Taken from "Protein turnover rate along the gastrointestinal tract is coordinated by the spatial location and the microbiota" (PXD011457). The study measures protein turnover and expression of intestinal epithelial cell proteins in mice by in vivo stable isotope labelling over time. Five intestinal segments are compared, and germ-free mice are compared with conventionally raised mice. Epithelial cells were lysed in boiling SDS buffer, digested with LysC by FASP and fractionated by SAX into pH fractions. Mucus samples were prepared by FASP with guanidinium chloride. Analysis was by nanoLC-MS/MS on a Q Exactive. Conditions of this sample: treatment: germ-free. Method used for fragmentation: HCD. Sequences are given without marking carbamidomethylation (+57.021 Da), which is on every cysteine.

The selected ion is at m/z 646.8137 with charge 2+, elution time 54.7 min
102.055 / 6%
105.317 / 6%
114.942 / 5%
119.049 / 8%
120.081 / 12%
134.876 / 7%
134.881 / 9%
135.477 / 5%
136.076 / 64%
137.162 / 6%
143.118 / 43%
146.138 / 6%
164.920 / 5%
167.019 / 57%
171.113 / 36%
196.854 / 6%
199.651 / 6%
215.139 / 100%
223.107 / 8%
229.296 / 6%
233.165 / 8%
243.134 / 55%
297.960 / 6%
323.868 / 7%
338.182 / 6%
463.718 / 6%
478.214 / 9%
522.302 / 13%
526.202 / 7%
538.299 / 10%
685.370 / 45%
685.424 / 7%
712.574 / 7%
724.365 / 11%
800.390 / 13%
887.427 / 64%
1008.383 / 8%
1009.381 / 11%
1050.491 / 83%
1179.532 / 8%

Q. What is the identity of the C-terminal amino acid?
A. Y = tyrosine.

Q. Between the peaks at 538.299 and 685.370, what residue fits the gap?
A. Between the peaks lies a gap of 147.071, matching phenylalanine (F), for which the residue mass is 147.068.

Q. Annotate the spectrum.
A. 102.055 immonium E, 120.081 immonium F, 136.076 immonium Y, 215.139 a2, 243.134 b2, 338.182 y2, 538.299 y4, 685.370 y5, 800.390 y6, 887.427 y7, 1050.491 y8, 1179.532 y9

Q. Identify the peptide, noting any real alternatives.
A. LEYSDFSIRY, confident, 99%

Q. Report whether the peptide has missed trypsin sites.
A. n = 1; after R9.

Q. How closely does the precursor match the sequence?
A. That is an error of +3.4 ppm, since the calculated m/z is 646.8115.